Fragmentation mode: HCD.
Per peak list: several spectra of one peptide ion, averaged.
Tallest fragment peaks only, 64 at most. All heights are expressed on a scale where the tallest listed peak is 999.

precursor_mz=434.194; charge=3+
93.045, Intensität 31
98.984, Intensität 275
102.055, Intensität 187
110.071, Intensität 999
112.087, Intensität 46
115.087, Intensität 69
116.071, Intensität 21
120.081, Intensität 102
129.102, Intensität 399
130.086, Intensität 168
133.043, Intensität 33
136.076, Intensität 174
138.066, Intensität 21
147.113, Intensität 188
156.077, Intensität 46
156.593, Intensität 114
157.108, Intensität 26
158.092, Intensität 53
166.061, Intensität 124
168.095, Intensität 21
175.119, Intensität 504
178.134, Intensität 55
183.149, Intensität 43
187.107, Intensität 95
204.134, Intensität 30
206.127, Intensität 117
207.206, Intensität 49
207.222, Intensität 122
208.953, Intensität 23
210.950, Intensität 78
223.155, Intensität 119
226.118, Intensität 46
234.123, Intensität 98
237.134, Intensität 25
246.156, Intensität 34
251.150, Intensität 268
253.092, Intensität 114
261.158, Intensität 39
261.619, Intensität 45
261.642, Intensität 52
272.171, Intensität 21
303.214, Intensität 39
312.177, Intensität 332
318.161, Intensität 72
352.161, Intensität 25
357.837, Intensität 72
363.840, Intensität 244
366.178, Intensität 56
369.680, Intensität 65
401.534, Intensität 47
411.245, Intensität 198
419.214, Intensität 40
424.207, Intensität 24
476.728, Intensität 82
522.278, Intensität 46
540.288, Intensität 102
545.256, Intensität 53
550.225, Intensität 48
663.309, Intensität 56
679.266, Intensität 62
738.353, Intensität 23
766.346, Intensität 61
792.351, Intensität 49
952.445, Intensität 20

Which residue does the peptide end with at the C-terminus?
Arginine (R).

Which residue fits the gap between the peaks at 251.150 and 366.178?
A difference of 115.028 is observed; it matches aspartate (D), residue mass 115.027.

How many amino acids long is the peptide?
10 residues in total.

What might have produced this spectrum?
{"LHDVS[Phospho]EEVHR": "99%"}

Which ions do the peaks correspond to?
110.071,immonium H
175.119,y1
312.177,y2
251.150,b2
411.245,y3
102.055,immonium E
223.155,a2
206.127,y3++
253.092,HD internal
156.593,y2++
540.288,y4
476.728,y8-H3PO4++
369.680,y6-H3PO4++
663.309,b6-H3PO4
366.178,b3
545.256,y9-H3PO4++
158.092,y1-NH3
261.642,y4-H2O++
792.351,b7-H3PO4
401.534,parent-H3PO4+++
522.278,y4-H2O
112.087,immonium R-NH3
419.214,y7-H3PO4++
157.108,y1-H2O
352.161,HDV internal
237.134,VH internal
738.353,y6-H3PO4
952.445,y8-H3PO4

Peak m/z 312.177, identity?
mz=312.177; ion=y2; description=the last 2 residues (HR), charge 1+